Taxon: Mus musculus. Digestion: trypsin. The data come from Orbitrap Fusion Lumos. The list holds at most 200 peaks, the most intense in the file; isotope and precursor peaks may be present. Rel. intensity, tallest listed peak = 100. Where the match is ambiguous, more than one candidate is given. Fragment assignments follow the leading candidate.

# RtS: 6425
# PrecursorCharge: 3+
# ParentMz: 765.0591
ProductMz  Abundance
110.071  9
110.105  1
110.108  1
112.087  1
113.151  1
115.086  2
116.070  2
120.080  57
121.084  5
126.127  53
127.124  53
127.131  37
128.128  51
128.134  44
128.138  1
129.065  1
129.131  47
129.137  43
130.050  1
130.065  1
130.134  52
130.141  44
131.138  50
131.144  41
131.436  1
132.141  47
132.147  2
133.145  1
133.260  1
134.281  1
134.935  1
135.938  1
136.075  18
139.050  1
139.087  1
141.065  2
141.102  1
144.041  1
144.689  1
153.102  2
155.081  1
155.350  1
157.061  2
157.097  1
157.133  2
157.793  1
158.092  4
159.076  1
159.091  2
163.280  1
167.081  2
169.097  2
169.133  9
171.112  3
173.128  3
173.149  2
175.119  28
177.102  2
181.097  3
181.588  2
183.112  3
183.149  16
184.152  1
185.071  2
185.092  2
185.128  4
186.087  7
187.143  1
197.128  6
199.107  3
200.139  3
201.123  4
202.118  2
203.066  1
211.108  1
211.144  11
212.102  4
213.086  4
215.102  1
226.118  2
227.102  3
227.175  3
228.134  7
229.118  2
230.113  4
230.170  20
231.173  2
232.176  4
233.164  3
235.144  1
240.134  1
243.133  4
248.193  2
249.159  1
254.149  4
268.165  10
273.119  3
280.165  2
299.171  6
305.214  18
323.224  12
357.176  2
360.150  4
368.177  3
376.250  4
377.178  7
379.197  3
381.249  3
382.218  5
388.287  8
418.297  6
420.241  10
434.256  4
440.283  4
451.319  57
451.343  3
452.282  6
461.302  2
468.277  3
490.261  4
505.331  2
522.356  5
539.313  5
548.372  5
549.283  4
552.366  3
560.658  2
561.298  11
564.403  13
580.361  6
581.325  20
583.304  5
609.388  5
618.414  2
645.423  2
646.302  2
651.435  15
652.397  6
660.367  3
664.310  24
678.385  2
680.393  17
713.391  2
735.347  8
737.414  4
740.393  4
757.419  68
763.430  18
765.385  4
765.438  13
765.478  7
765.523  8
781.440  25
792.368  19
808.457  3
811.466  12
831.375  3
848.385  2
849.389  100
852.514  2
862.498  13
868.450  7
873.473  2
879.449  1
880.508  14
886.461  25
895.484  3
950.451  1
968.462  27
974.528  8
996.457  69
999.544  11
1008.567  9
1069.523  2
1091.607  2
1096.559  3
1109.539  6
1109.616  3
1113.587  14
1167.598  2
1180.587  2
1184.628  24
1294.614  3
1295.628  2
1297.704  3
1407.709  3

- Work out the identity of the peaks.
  {"849.389": "b6", "996.457": "b7", "757.419": "y7", "120.080": "imm F", "127.124": "reporter", "126.127": "reporter", "130.134": "reporter", "128.128": "reporter", "131.138": "reporter", "132.141": "reporter", "129.131": "reporter", "130.141": "reporter", "128.134": "reporter", "129.137": "reporter", "131.144": "reporter", "127.131": "reporter", "175.119": "y1", "968.462": "a7", "886.461": "y8", "664.310": "b3", "1184.628": "y11", "792.368": "b5", "305.214": "tag ion", "1113.587": "y10", "561.298": "y5", "999.544": "y9", "268.165": "internal PVA", "420.241": "b1", "169.133": "internal PV-CO", "735.347": "b4", "228.134": "internal NL", "186.087": "internal AN", "377.178": "y3", "868.450": "y8-H2O", "197.128": "internal PV", "299.171": "internal IAN", "1109.539": "b8", "121.084": "imm F isotope", "583.304": "internal PVALSD", "549.283": "b2", "158.092": "y1-NH3", "490.261": "y4", "185.128": "internal IA", "201.123": "internal LS", "243.133": "internal LE", "740.393": "y7-NH3", "360.150": "y3-NH3", "381.249": "internal PVAL", "1407.709": "b11", "199.107": "internal EP-CO", "200.139": "internal NL-CO", "171.112": "internal VA", "1096.559": "y10-NH3", "183.112": "internal LS-H2O", "273.119": "y2-NH3", "227.102": "internal EP", "173.128": "internal LS-CO", "1294.614": "b10", "831.375": "b6-H2O", "1297.704": "y12", "660.367": "y6", "468.277": "internal PVALS", "357.176": "internal NLE", "157.133": "internal IA-CO", "1167.598": "y11-NH3", "1295.628": "b10 isotope", "1180.587": "b9", "132.147": "reporter", "646.302": "b3-H2O", "128.138": "reporter", "203.066": "internal SD", "133.145": "reporter", "129.065": "internal AG", "112.087": "imm R-NH3"}

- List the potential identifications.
  [TMTpro]-DEDAGGFIANLEPVALSDR, very strong
Likely interfering peptide: [TMTpro]-FEVTVQTPLYC[Carbamidomethyl]SLK[TMTpro], charge 3, m/z 765.10; its peaks: y1 451.319, y2 564.403, b2 581.325, y3 651.435, b3 680.393, b4 781.440, y4 811.466, b5 880.508, y5 974.528, b6 1008.567, b7 1109.616